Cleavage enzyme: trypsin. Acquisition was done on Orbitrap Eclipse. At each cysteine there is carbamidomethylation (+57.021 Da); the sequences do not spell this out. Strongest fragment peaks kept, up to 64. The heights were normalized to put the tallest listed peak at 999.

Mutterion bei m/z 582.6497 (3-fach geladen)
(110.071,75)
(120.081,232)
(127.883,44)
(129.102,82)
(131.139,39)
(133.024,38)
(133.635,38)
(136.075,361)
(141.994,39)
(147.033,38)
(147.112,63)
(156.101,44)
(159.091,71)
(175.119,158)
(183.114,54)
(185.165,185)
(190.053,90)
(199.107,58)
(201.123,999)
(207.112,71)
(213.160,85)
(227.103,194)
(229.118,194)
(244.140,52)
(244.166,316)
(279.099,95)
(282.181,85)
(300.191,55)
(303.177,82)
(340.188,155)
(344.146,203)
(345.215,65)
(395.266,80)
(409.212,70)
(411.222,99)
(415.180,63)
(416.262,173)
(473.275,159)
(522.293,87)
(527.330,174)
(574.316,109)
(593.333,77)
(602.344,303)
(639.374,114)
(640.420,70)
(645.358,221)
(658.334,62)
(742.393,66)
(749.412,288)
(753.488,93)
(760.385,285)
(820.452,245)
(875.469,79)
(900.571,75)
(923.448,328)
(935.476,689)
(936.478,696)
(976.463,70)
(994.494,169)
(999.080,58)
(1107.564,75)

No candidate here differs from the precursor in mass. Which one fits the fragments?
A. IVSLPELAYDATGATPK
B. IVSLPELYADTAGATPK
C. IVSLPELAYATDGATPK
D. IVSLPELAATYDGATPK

Answer: A

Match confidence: secure, 99%
Ions assigned: immonium Y = 136.08 | y9 = 923.45 | y2 = 244.17 | y8 = 760.39 | y7 = 645.36 | a2 = 185.17 | y10 = 994.49 | y5 = 473.28 | internal-LPE = 340.19 | b6 = 639.37 | y6 = 574.32 | internal-PELA = 411.22 | b3-H2O = 282.18 | b2 = 213.16 | y1-H2O = 129.10 | b4-H2O = 395.27 | y11 = 1107.56 | y10-H2O = 976.46 | y3 = 345.22 | y1 = 147.11 | y13-H2O 2+ = 658.33 | b3 = 300.19